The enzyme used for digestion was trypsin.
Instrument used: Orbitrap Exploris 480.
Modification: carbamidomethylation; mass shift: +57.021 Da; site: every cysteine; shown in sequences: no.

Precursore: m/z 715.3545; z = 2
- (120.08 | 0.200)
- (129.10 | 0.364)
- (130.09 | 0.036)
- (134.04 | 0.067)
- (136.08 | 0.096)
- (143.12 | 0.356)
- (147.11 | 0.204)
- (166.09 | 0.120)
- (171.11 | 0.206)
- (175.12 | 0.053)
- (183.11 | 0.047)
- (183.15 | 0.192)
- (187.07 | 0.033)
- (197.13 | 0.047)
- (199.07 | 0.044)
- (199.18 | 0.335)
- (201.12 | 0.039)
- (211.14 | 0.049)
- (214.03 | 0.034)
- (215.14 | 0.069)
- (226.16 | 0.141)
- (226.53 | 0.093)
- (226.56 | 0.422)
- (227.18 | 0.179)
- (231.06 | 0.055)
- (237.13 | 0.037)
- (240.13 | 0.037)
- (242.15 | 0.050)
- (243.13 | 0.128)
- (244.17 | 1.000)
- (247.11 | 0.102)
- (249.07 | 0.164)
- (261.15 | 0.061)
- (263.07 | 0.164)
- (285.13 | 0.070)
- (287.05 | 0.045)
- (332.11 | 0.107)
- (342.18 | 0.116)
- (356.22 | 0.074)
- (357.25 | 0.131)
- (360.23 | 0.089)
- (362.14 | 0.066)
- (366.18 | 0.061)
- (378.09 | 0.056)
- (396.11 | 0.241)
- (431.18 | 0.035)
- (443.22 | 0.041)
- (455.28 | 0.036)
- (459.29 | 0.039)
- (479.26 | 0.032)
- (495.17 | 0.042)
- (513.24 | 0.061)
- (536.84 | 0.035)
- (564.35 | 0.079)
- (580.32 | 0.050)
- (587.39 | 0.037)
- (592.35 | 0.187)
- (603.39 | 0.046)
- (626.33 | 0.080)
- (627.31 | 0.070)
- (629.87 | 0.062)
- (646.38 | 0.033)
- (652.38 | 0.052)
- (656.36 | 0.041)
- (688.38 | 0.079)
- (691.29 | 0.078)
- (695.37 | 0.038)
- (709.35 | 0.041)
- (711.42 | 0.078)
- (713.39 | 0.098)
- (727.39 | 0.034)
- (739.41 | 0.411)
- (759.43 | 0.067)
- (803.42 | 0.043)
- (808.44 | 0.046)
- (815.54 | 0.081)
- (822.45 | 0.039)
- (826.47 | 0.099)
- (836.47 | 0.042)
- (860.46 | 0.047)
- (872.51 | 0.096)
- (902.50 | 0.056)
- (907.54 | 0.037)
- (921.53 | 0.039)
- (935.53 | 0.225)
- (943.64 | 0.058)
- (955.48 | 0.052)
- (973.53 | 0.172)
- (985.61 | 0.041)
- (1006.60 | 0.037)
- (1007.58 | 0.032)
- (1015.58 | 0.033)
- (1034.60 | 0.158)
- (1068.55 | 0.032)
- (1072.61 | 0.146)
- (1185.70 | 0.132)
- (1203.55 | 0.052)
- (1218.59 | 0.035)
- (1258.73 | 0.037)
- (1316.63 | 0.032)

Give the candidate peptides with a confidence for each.
ILEVHFPVVM[Oxidation]DD
Confidence: secure, 99%
Alternatives: nothing close

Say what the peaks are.
* 120.08 = F immonium
* 134.04 = y1
* 199.18 = a2
* 227.18 = b2
* 231.06 = y2-H2O
* 249.07 = y2
* 332.11 = y3-CH4SO
* 356.22 = b3
* 362.14 = int. VM[Oxidation]D
* 366.18 = int. EVH
* 378.09 = y3-H2O
* 396.11 = y3
* 431.18 = y4-CH4SO
* 479.26 = int. LEVH
* 495.17 = y4
* 513.24 = int. EVHF
* 564.35 = a5
* 592.35 = b5
* 691.29 = y6
* 711.42 = a6
* 739.41 = b6
* 836.47 = b7
* 907.54 = a8
* 935.53 = b8
* 1034.60 = b9
* 1203.55 = y10
* 1316.63 = y11